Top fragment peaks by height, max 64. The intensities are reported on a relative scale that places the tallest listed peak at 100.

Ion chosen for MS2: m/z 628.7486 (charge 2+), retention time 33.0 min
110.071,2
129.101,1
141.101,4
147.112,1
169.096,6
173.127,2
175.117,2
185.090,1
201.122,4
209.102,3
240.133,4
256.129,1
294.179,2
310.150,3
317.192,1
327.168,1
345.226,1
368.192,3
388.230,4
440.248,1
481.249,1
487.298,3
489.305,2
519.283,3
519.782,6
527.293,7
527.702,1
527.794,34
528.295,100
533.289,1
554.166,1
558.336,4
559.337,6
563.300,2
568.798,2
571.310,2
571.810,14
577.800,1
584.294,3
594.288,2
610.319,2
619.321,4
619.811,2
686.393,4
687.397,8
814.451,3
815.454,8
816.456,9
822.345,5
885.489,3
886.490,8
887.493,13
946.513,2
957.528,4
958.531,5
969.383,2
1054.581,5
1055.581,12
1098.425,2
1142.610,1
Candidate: ASEM(+15.99)C(+125.05)GNEFK
Match confidence: 90%
Modified residues: oxidation on M4 and N-ethylmaleimide on C5 | Elemental formula: C51H77N13O20S2 | Calculated monoisotopic mass: 1255.4849 Da | Precursor error: -1.8 ppm | Cleavages seen: 6 of 9 | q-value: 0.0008 | Measured neutral mass: 1255.483 Da | Stretches of unproven order: A1-S2, G6-E8
Assignments:
110.071,2 [n/a]
129.101,1 [y(1)-H2O]
141.101,4 [n/a]
147.112,1 [y(1)]
169.096,6 [n/a]
173.127,2 [n/a]
175.117,2 [n/a]
185.090,1 [n/a]
201.122,4 [n/a]
209.102,3 [n/a]
240.133,4 [n/a]
256.129,1 [n/a]
294.179,2 [y(2)]
310.150,3 [n/a]
317.192,1 [n/a]
327.168,1 [n/a]
345.226,1 [n/a]
368.192,3 [n/a]
388.230,4 [n/a]
440.248,1 [n/a]
481.249,1 [n/a]
487.298,3 [n/a]
489.305,2 [n/a]
519.283,3 [n/a]
519.782,6 [n/a]
527.293,7 [n/a]
527.702,1 [n/a]
527.794,34 [n/a]
528.295,100 [n/a]
533.289,1 [n/a]
554.166,1 [n/a]
558.336,4 [n/a]
559.337,6 [n/a]
563.300,2 [n/a]
568.798,2 [n/a]
571.310,2 [n/a]
571.810,14 [n/a]
577.800,1 [n/a]
584.294,3 [n/a]
594.288,2 [y(5)]
610.319,2 [n/a]
619.321,4 [n/a]
619.811,2 [n/a]
686.393,4 [n/a]
687.397,8 [n/a]
814.451,3 [n/a]
815.454,8 [n/a]
816.456,9 [n/a]
822.345,5 [y(6)]
885.489,3 [n/a]
886.490,8 [n/a]
887.493,13 [n/a]
946.513,2 [n/a]
957.528,4 [n/a]
958.531,5 [n/a]
969.383,2 [y(7)]
1054.581,5 [n/a]
1055.581,12 [n/a]
1098.425,2 [y(8)]
1142.610,1 [n/a]
Further peaks fit a co-eluting peptide: ISPAAQQAVAAAR (2+, m/z 627.35): 175.117 = y(1) | 201.122 = b(2) | 317.192 = y(3) | 388.230 = y(4) | 440.248 = b(5) | 487.298 = y(5) | 558.336 = y(6) | 686.393 = y(7) | 814.451 = y(8) | 885.489 = y(9)

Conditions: Organisms in this study: Yarrowia lipolytica and Rhodotorula toruloides. Sample details: strain: IFO0880; material: cells; method: label-free data-dependent acquisition, Orbitrap Fusion Lumos. The digest was prepared with trypsin. Which fragmentation method? HCD.